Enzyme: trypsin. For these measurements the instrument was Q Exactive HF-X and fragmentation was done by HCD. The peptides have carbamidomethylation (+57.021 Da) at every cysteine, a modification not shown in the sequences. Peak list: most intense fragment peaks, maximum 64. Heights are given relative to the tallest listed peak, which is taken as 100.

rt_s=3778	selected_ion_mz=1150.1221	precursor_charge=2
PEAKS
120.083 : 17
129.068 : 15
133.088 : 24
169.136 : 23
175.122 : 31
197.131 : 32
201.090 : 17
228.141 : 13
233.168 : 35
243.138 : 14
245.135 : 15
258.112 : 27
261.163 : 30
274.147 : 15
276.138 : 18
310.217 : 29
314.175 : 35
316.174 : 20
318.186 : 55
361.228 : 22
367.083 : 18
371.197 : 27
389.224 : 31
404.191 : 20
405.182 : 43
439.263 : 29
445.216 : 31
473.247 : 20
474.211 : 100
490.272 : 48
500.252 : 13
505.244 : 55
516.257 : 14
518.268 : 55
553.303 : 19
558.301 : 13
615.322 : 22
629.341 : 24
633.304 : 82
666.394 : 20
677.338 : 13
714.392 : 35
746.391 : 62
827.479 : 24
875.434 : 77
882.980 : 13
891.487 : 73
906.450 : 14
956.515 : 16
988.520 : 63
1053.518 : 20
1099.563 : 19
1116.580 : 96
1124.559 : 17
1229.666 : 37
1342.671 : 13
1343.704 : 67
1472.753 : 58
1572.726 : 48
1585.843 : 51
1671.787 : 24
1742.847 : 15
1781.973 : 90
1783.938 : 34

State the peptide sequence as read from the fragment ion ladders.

Precursor m/z 1150.1221, charge 2+, neutral mass 2298.230 Da.

Take water plus a proton (19.018) as the start and read the y series from the C-terminus:
y1 175.122: +156.104 = R
y3 404.191: +229.069 = possibly D + N (order not shown)
y4 505.244: +101.053 = T
y5 633.304: +128.060 = Q
y6 746.391: +113.087 = L/I
y7 875.434: +129.043 = E
y8 988.520: +113.086 = L/I
y9 1116.580: +128.060 = Q
y10 1229.666: +113.086 = L/I
y11 1343.704: +114.038 = N
y12 1472.753: +129.049 = E
y13 1585.843: +113.090 = L/I
y15 1781.973: +196.130 = possibly P + V (order not shown)
Gap from the last y ion to MH+: 517.26 = an open gap

Stepping through the b ions from the N-terminus, beginning from a proton (1.007):
b2 261.163: +260.156 = possibly F + L/I (order not shown)
b3 318.186: +57.023 = G
b4 389.224: +71.038 = A
b5 518.268: +129.044 = E
b6 615.322: +97.054 = P
b7 714.392: +99.070 = V
b8 827.479: +113.087 = L/I
b9 956.515: +129.036 = E

That gives [260.156]GAEPVLENLQLELQT[229.069]R; these steps do not settle the rest. Any L could be I.

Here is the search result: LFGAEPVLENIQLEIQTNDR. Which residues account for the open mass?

LF weighs 260.152, for the gap of 260.156.
ND weighs 229.070, for the gap of 229.069.
Peptide mass: 2298.186 Da (calculated).

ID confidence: secure, 99%
Annotated peaks: 120.08 immonium F, 129.07 internal GA, 169.14 internal PV-CO, 175.12 y1, 197.13 internal PV, 201.09 internal AE, 233.17 a2, 243.14 internal LE, 258.11 internal GAE, 261.16 b2, 276.14 internal FGA, 310.22 internal PVL, 318.19 b3, 361.23 a4, 371.20 internal QLE, 389.22 b4, 404.19 y3, 405.18 internal FGAE, 439.26 internal EPVL, 490.27 a5, 500.25 b5-H2O, 505.24 y4, 518.27 b5, 553.30 internal PVLEN, 615.32 b6, 633.30 y5, 666.39 internal PVLENI, 714.39 b7, 746.39 y6, 827.48 b8, 875.43 y7, 882.98 y15-NH3 2+, 891.49 y15 2+, 956.52 b9, 988.52 y8, 1099.56 y9-NH3, 1116.58 y9, 1229.67 y10, 1343.70 y11, 1472.75 y12, 1585.84 y13, 1781.97 y15